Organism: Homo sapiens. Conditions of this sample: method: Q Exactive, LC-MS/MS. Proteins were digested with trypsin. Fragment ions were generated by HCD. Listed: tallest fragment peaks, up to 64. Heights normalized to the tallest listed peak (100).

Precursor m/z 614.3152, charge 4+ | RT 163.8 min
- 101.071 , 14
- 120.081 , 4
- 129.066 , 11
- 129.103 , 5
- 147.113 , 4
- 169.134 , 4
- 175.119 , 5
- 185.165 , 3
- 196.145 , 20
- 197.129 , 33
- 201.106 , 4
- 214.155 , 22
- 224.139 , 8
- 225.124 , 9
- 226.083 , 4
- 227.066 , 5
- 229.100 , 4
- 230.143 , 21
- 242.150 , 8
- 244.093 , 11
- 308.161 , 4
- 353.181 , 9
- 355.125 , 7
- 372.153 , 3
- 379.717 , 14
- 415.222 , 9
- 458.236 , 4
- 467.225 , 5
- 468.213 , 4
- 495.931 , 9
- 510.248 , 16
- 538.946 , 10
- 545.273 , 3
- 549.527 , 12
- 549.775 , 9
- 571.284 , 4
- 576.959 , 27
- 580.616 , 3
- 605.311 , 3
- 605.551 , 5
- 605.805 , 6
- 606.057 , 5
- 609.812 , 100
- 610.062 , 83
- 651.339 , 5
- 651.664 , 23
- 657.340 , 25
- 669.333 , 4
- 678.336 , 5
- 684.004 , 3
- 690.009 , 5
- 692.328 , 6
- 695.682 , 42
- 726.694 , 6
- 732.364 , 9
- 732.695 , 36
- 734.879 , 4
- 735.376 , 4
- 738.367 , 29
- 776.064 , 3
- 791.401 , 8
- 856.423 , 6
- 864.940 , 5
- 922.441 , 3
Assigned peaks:
  609.812 p-H2O⁴⁺
  610.062 p-NH3⁴⁺
  695.682 y17³⁺
  738.367 y18³⁺
  576.959 y14³⁺
  657.340 y16³⁺
  214.155 a2
  230.143 y3²⁺
  101.071 a1
  379.717 y6²⁺
  244.093 internal QD
  538.946 y13³⁺
  225.124 b2-NH3
  495.931 y12³⁺
  415.222 y10³⁺
  353.181 b3-NH3
  224.139 b2-H2O
  242.150 b2
  856.423 y14-NH3²⁺
  175.119 y1
  467.225 b4-H2O
  864.940 y14²⁺
  678.336 y11-NH3²⁺
  735.376 y12-NH3²⁺+i
  468.213 b4-NH3
  734.879 y12-NH3²⁺
  458.236 y11³⁺
  372.153 internal QDQ
  776.064 y19³⁺
Suggested sequence: QIQDQLNELEERAEALDRQR
Estimated confidence: 99%
Alternative assignments: nothing close
PTMs: none
Molecular formula: C100H168N34O38
Calculated monoisotopic mass: 2453.2259 Da
Mass error: +2.4 ppm
Matched intensity: 63%
Backbone bonds with an ion: 12 of 19
Source protein: RNA polymerase-associated protein RTF1 homolog (RTF1, Q92541)
Residues: 534-553
Taxon: Homo sapiens
Observed mass: 2453.232 Da
Order not fixed by the main ion series: Q5-L6, E11-E14, A15-D17, R18-Q19